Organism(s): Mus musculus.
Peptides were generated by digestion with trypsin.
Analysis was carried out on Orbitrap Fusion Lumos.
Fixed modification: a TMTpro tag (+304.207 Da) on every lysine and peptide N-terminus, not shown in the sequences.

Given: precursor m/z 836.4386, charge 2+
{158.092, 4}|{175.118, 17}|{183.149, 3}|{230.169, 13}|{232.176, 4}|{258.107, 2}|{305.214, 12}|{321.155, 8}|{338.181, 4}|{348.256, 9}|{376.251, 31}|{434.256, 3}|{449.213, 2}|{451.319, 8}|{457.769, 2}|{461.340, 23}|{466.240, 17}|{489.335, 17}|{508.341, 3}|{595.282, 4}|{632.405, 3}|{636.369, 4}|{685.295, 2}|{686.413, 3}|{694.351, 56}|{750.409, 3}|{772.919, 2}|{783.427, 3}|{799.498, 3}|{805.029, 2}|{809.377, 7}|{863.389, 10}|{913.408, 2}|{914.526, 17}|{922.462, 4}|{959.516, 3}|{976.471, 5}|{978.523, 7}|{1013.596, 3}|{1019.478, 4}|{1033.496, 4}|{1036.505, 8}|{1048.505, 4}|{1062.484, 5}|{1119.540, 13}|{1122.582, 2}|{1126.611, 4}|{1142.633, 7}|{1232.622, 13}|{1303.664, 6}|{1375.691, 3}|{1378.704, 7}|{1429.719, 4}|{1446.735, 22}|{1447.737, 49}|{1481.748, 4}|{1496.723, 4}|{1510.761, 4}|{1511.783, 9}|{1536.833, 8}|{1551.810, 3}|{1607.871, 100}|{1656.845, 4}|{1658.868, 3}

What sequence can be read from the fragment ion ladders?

The neutral mass calculated from the precursor m/z 836.4386 and charge 2+ is 1670.863 Da.

y series, C-terminal residue first, counted from water plus a proton (19.018):
y1 175.118: +156.100 = R
y2 338.181: +163.063 = Y
y3 466.240: +128.059 = Q
y4 595.282: +129.042 = E
y5 694.351: +99.069 = V
y6 809.377: +115.026 = D
y7 922.462: +113.085 = L/I
y8 1036.505: +114.043 = N
Step from the last y ion to MH+: 635.36 = a gap, not read here

Take a proton (1.007) as the start and read the b series from the N-terminus:
b1 376.251: +375.244 = A with the terminal +304.21
b2 489.335: +113.084 = L/I
b3 636.369: +147.034 = M(+15.99)
b4 750.409: +114.040 = N
b6 978.523: +228.114 = perhaps D + L/I, or E + V (order unknown)

Match = AIM[Oxidation]NLDVEQYR, mass (calc.) = 1670.862 Da. Caveat: nothing in these steps tells L from I.

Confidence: 99%
Peak assignments:
- y5, 694.351
- b1, 376.251
- a2, 461.340
- b6-CH4SO, 914.526
- b2, 489.335
- y1, 175.118
- y3, 466.240
- y9-CH4SO, 1119.540
- y10-CH4SO, 1232.622
- intact tag, 305.214
- a1, 348.256
- y2-NH3, 321.155
- y8, 1036.505
- y6, 809.377
- b6, 978.523
- b8-CH4SO, 1142.633
- y8-NH3, 1019.478
- b3, 636.369
- y2, 338.181
- y7, 922.462
- y4, 595.282
- y1-NH3, 158.092
- b4, 750.409
- b4-CH4SO, 686.413
- b7-CH4SO, 1013.596
- b5-CH4SO, 799.498
- y3-NH3, 449.213